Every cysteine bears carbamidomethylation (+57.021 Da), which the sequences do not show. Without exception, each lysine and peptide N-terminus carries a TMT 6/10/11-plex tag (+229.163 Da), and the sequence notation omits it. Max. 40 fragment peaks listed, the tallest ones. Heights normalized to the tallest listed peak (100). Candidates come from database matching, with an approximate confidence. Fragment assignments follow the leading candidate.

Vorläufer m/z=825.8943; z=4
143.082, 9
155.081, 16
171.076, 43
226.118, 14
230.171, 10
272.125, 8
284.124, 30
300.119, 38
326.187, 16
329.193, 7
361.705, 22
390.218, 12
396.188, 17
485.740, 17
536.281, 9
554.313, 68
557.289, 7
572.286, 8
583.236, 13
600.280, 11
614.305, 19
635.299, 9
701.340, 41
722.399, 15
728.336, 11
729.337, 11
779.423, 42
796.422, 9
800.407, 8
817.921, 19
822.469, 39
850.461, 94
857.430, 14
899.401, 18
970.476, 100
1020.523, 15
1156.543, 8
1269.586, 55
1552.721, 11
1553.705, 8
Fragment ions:
y3: 329.193
y5: 557.289
y6: 614.305
y7: 701.340
y8: 800.407
y9: 857.430
y10: 970.476
y10(2+): 485.740
y12: 1156.543
y13: 1269.586
y13(2+): 635.299
y15(2+): 728.336
y16: 1552.721
b4: 554.313
b6: 722.399
b7: 779.423
b8: 850.461
b10: 1020.523
a8: 822.469
int. P(+15.99)G-28: 143.082
int. GP: 155.081
int. P(+15.99)G: 171.076
int. PQ: 226.118
int. PGE: 284.124
int. GEP(+15.99): 300.119
int. P(+15.99)GPQ: 396.188
int. PGEP(+15.99)GE: 583.236
int. P(+15.99)GPQGF: 600.280
tag ion: 230.171
Proposed peptide: GPP(+15.99)GPAGAP(+15.99)GPQGFQGNPGEP(+15.99)GEP(+15.99)GVSGPMGPR
Reliability: favoured, 65%
Measured neutral mass: 3299.548 Da

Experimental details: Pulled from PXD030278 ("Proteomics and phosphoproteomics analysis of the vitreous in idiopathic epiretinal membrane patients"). Species sampled: Homo sapiens. The study characterizes the vitreous proteome and phosphoproteome of patients with idiopathic epiretinal membrane, compared with patients with idiopathic macular hole as controls, to find fibrosis-related biomarkers and therapeutic targets. Samples were TMT-labelled and pooled, with parallel reaction monitoring used for verification. Experimental condition: material: vitreous humor. The sample was digested using trypsin. MS/MS on Orbitrap Exploris 480, fragmentation by HCD.